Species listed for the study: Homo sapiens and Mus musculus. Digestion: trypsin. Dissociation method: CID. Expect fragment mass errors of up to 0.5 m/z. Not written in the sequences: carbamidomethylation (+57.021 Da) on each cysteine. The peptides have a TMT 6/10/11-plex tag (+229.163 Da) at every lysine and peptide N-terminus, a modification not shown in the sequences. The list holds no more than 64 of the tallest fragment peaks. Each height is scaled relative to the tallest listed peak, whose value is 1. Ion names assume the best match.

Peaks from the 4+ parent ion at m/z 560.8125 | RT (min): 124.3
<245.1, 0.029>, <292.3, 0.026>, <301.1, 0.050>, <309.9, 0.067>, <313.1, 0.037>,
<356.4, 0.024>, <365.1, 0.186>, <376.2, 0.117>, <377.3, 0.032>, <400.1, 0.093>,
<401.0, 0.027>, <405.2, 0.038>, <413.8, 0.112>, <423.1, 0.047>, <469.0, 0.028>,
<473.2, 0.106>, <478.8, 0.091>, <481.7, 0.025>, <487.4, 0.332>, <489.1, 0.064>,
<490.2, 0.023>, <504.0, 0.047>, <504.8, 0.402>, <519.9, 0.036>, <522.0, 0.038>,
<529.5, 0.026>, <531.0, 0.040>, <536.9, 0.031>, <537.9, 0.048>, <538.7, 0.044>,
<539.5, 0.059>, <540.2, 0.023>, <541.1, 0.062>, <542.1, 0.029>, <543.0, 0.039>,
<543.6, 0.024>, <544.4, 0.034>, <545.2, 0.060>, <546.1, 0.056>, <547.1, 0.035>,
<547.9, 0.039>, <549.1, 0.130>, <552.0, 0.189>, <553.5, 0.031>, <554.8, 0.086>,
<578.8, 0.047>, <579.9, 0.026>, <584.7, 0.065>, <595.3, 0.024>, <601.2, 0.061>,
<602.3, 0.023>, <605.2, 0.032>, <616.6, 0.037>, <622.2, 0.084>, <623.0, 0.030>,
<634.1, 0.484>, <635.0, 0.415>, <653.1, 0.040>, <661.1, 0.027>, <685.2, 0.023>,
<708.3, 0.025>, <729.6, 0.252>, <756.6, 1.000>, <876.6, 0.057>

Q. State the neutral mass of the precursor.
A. 2239.221 Da [(m/z − 1.00728) × 4].

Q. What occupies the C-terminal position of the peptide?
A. That is lysine (K).

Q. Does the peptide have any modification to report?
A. No, none.

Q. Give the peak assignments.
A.
m/z 376.2: y1+ +K
m/z 634.1: y9++
m/z 756.6: y11++ +PF
m/z 504.8: y11+++
m/z 400.1: b2+ +GI
m/z 601.2: b4+ +SN
m/z 365.1: b5++ +Q
m/z 413.8: b6++ +P
m/z 487.4: b3+ or b7++
m/z 377.3: y1+ isotope
m/z 401.0: b2+ isotope
m/z 602.3: b4+ isotope

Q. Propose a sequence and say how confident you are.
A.
1) GISNQPFPELHCAALK (prob. 0.99)

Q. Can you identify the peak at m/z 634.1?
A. The ion at m/z 634.1 is y9++, corresponding to the last 9 residues (PELHCAALK), charge 2+.

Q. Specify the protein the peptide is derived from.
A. 26S proteasome non-ATPase regulatory subunit 5 (Psmd5, Q8BJY1, Mus musculus), residues 401 to 416.

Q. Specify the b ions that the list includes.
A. b2, b4, b5 and b6.